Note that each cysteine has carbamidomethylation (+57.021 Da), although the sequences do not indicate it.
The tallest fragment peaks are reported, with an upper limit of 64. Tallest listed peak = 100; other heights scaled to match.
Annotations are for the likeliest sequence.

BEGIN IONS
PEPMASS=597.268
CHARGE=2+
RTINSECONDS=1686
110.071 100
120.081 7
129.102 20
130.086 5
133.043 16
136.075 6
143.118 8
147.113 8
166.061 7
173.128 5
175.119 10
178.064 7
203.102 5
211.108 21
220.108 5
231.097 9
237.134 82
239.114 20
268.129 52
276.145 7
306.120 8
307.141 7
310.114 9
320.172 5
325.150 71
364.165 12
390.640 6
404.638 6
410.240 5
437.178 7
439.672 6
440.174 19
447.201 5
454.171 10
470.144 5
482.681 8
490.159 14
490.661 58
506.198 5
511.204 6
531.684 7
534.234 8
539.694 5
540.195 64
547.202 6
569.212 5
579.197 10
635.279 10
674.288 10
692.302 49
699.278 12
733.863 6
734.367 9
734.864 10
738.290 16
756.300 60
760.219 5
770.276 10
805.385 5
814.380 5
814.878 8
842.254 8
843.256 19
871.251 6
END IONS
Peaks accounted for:
129.10  y1-H2O
130.09  y1-NH3
133.04  imm(C(cam))
147.11  y1
211.11  b2
268.13  b3
307.14  y2
325.15  b4
364.17  y3
447.20  y4-CH4SO
511.20  y4
534.23  y5-CH4SO
635.28  y6-CH4SO
692.30  y7-CH4SO
699.28  y6
738.29  y7-H2O
756.30  y7
805.39  y8-CH4SO
Putative peptide: LN[-17.0265]GGLGTSM[+15.9949]GCK
P(correct): 0.75
Alternative assignments: something else (prob. 0.25)
Observed mass: 1192.521 Da

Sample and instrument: Species: Homo sapiens. The digest was prepared with trypsin. Instrument and fragmentation method: Q Exactive, HCD.